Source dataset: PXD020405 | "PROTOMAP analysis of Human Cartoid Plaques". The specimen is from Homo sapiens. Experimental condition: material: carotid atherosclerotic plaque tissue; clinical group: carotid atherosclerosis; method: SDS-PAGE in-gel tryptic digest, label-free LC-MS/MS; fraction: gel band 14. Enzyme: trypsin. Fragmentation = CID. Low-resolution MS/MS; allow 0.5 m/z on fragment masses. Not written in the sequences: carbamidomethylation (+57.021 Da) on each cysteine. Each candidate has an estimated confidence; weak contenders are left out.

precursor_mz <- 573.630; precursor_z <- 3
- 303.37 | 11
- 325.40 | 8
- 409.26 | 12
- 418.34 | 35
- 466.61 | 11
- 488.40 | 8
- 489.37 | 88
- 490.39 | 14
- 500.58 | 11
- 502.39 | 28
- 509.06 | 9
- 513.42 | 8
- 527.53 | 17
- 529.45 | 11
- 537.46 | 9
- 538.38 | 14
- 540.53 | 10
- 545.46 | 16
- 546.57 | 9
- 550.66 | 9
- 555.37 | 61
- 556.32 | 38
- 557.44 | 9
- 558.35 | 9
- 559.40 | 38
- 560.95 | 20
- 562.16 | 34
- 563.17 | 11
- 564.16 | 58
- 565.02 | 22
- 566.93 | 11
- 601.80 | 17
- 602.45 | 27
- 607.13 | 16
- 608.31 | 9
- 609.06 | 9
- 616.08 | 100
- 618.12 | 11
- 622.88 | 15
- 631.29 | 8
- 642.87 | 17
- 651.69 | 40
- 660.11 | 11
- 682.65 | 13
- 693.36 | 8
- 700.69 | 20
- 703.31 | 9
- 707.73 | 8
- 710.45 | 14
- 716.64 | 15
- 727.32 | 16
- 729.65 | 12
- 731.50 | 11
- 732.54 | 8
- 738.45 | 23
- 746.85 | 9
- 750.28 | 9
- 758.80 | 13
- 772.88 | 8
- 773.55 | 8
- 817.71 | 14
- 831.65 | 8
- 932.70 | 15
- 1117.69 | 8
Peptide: NQLVFNSVTNCLGPR (0.80)
Precursor neutral mass: 1717.868 Da
Interpreted peaks: [(559.40, "y10++ or b10++"), (502.39, "y9++ or b9++"), (602.45, "y5 or b5"), (716.64, "y6 or b6"), (817.71, "y7"), (682.65, "y12++"), (409.26, "y7++"), (550.66, "b10-H2O++ or y10-H2O++"), (772.88, "b14++")]